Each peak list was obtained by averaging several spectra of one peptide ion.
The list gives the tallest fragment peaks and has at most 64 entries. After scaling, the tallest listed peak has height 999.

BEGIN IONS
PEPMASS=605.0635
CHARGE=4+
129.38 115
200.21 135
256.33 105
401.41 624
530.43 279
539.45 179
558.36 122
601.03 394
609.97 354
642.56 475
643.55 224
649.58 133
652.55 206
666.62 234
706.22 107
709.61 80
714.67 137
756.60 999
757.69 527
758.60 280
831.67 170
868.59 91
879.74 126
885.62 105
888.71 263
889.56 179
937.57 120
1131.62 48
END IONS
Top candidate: GHSQFPGSHPVSLNSENLQLLR, probability 90%
Mods: none
Chemical formula: C105H165N33O33
Calculated mass: 2416.2248 Da
Backbone bonds with an ion: 7 of 21
Peak annotations: y3+ at 401.41, b5-H2O+ at 539.45, b12++ at 609.97, y5+ at 642.56, y5+ isotope at 643.55, b13++ at 666.62, b14-H2O++ at 714.67, y6+ at 756.60, y6+ isotope at 757.69, b16++ at 831.67, y7-NH3+ at 868.59, b17-H2O++ at 879.74, y7+ at 885.62, b17++ at 888.71, b11+ at 1131.62

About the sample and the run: The sample comes from Zea mays. Ions fragmented via HCD. Fragment masses are of low resolution, good to about 0.5 m/z.